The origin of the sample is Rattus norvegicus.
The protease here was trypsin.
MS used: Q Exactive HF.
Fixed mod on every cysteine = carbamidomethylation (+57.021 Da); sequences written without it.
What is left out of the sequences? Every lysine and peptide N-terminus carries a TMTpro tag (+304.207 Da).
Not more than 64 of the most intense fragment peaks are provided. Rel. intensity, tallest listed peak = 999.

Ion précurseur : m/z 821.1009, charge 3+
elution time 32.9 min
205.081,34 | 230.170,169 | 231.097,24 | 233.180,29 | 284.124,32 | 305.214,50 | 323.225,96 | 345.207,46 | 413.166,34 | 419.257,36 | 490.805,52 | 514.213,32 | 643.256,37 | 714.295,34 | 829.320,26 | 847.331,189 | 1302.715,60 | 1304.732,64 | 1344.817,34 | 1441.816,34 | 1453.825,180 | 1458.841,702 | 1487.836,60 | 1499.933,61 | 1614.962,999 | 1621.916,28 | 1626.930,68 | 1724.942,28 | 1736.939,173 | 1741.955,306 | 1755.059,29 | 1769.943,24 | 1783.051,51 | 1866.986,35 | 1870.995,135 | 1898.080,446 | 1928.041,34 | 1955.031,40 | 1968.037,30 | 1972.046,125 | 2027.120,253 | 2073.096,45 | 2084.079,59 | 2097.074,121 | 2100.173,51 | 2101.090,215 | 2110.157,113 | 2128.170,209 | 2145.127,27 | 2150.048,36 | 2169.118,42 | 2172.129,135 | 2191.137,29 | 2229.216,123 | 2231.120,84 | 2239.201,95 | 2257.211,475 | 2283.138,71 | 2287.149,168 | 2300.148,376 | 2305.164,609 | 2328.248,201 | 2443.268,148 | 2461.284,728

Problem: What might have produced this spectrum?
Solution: NKESKDPADETEAD
Est. probability: 0.99

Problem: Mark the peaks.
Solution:
m/z 205.08: y2
m/z 284.12: int(DPA)
m/z 305.21: tag ion
m/z 413.17: int(PADE)
m/z 419.26: b1
m/z 490.81: b3++
m/z 514.21: int(PADET)
m/z 643.26: int(PADETE)
m/z 829.32: y8-H2O
m/z 847.33: y8
m/z 1499.93: b5
m/z 1614.96: b6
m/z 1755.06: a8
m/z 1783.05: b8
m/z 1898.08: b9
m/z 2027.12: b10
m/z 2100.17: a11
m/z 2110.16: b11-H2O
m/z 2128.17: b11
m/z 2229.22: a12
m/z 2239.20: b12-H2O
m/z 2257.21: b12
m/z 2328.25: b13
m/z 2461.28: parent

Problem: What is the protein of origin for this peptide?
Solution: Stathmin (Stmn1, P13668), residues 136 to 149; it is shared, with other genes numbering 2.